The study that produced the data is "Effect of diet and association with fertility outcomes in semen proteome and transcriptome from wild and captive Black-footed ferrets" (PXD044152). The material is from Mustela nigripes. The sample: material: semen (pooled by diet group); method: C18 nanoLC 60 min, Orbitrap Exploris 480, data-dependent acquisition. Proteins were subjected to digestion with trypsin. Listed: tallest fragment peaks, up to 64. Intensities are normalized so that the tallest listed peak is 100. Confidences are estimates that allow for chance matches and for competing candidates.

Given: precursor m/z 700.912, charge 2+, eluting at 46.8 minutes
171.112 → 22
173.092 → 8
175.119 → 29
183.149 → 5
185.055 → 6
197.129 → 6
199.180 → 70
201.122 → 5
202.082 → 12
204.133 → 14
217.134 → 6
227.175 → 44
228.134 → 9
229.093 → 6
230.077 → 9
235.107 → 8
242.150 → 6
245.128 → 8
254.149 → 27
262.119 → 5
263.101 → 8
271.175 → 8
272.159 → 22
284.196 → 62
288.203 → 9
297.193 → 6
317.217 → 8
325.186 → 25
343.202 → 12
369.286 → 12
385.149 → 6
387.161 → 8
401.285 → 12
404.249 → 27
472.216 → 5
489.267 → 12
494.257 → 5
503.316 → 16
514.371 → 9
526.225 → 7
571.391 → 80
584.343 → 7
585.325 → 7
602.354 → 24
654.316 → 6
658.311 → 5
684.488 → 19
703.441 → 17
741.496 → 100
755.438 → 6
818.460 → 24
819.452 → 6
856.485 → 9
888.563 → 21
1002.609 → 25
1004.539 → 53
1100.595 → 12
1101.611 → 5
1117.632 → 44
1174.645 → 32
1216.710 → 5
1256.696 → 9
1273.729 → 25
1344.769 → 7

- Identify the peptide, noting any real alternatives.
  1. ILGIWDTVVSLGK, probability 99%

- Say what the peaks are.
  y2 at 204.133, y3 at 317.217, y4 at 404.249, y5 at 503.316, y8 at 818.460, y9 at 1004.539, y10 at 1117.632, y11 at 1174.645, b2 at 227.175, b3 at 284.196, y9-NH3++ at 494.257, y10-NH3 at 1100.595, a2 at 199.180, internal GIWD at 472.216
Another precursor seems to contribute: GLTAVSNNAGVDNFGLGLLLR [z=3] - b2 at 171.112, y1 at 175.119, b3 at 272.159, y2 at 288.203, y3 at 401.285, y4 at 514.371, y5 at 571.391, y7 at 741.496, y8 at 888.563, y9 at 1002.609, y12 at 1273.729, y13 at 1344.769